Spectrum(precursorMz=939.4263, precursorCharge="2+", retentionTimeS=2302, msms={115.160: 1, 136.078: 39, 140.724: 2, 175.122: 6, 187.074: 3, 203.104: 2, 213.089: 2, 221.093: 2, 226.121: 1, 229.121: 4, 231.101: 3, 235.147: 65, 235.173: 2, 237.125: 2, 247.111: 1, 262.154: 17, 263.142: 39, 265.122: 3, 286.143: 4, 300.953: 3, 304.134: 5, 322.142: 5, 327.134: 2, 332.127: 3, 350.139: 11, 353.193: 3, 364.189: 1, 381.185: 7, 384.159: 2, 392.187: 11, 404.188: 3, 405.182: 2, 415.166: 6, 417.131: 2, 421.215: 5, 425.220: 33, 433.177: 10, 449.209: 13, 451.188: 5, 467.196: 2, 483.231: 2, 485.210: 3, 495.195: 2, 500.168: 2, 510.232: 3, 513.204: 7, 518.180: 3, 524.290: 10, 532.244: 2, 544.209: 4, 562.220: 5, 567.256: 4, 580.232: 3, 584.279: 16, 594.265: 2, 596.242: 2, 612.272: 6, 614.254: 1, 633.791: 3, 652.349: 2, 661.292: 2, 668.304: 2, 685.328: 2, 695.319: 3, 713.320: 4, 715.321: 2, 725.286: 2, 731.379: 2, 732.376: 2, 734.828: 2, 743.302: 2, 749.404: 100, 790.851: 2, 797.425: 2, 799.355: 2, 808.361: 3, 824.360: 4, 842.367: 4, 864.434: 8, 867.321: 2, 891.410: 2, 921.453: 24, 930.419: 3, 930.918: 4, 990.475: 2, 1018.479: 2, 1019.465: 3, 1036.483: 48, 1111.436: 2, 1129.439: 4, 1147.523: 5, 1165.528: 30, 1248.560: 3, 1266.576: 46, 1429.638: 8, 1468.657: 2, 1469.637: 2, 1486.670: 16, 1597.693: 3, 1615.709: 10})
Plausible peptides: {"YVEGYTEN[Deamidated]GDPQVYSR": "confident"}
Monoisotopic mass: 1876.8115 Da
Error: +14.1 ppm
Intensity explained: 87%
Bond coverage: 14 of 15
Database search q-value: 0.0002
Taxon: Carnobacterium maltaromaticum
Observed mass: 1876.838 Da
Residues the ladder does not order: Y1-V2
Ion assignments: {"136.078": "immonium Y", "175.122": "y1", "187.074": "internal-EG", "203.104": "internal-TE-CO", "213.089": "internal-DP", "221.093": "internal-GY", "226.121": "internal-PQ", "229.121": "internal-VE", "231.101": "internal-TE", "235.147": "a2", "237.125": "internal-YT-CO", "247.111": "internal-YT-H2O", "262.154": "y2", "263.142": "b2", "265.122": "internal-YT", "286.143": "internal-VEG", "304.134": "internal-GYT-H2O", "322.142": "internal-GYT", "332.127": "internal-EGY-H2O", "350.139": "internal-EGY", "364.189": "a3", "392.187": "b3", "417.131": "internal-EN[Deamidated]GD", "421.215": "a4", "425.220": "y3", "449.209": "b4", "451.188": "internal-EGYT", "510.232": "y9-NH3^2", "524.290": "y4", "584.279": "a5", "594.265": "b5-H2O", "612.272": "b5", "633.791": "y11^2", "652.349": "y5", "685.328": "a6", "695.319": "b6-H2O", "713.320": "b6", "715.321": "y12^2", "732.376": "y6-NH3", "734.828": "y13-H2O^2", "749.404": "y6", "799.355": "y14-H2O^2", "808.361": "y14^2", "824.360": "b7-H2O", "842.367": "b7", "864.434": "y7", "921.453": "y8", "930.419": "precursor-H2O^2", "930.918": "precursor-NH3^2", "1018.479": "y9-H2O", "1019.465": "y9-NH3", "1036.483": "y9", "1111.436": "b10-H2O", "1129.439": "b10", "1147.523": "y10-H2O", "1165.528": "y10", "1248.560": "y11-H2O", "1266.576": "y11", "1429.638": "y12", "1468.657": "y13-H2O", "1469.637": "y13-NH3", "1486.670": "y13", "1597.693": "y14-H2O", "1615.709": "y14"}

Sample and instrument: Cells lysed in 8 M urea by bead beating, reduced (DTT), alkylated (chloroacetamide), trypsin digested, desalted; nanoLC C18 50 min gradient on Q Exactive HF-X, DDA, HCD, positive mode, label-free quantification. Conditions of this sample: material: bacterial cells; medium: meat simulation medium; time: exponential growth phase. Digestion protease: trypsin. Instrument and fragmentation method: Q Exactive HF-X, HCD.